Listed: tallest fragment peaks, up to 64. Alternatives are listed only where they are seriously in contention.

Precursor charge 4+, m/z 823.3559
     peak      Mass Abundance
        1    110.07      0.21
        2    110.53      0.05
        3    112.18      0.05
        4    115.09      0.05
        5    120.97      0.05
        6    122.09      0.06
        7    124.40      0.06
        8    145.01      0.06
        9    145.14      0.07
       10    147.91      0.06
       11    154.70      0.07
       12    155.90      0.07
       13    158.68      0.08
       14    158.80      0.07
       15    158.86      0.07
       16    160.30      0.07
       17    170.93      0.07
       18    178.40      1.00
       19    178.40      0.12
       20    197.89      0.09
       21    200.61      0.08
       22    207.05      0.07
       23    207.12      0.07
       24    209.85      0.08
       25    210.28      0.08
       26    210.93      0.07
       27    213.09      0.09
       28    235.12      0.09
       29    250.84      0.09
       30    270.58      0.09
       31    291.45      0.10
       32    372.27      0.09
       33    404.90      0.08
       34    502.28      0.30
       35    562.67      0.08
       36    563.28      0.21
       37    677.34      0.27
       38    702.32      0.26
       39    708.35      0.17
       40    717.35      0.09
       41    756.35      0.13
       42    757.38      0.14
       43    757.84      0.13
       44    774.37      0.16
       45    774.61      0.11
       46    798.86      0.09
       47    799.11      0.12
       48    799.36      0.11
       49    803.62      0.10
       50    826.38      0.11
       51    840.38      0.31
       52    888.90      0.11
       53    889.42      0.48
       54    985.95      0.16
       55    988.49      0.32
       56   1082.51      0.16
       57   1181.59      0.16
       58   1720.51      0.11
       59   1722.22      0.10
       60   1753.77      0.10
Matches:
1. (+304.21)-DQEPDVHYDFEPHVS(+79.97)ANAWS(+79.97)PVMR (90%)
PTMs: a TMTpro tag on the N-terminus, phosphorylation on S15 and phosphorylation on S20 | Formula: C133[13C]7H203N35[15N]2O49P2S | Monoisotopic mass: 3289.3902 Da | Intensity explained: 35% | Bond coverage: 8 of 23 | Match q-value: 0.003 | Protein match: Rho GTPase-activating protein 45 (ARHGAP45, Q92619) | Location: 550-573 | Organism: Homo sapiens | Precursor neutral mass: 3289.394 Da | Order not fixed by the main ion series: D1-E3, P4-D5, Y8-D9, F10-E11, H13-S20, P21-R24
Assignments:
110.07  immonium H
502.28  y4
563.28  b7 2+
677.34  b3
702.32  b9 2+
798.86  p-H3PO4 4+
799.11  p-H3PO4 4+ M+1
799.36  p-H3PO4 4+ M+2
840.38  b11 2+
888.90  b12 2+
889.42  b5
988.49  b6

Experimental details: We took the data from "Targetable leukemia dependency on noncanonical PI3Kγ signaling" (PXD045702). Sample organism: Homo sapiens. Recorded for this sample: extract: phosphopeptide enrichment (Fe-NTA). Digestion enzyme: trypsin. Note that the data were acquired on Orbitrap Fusion Lumos with HCD fragmentation.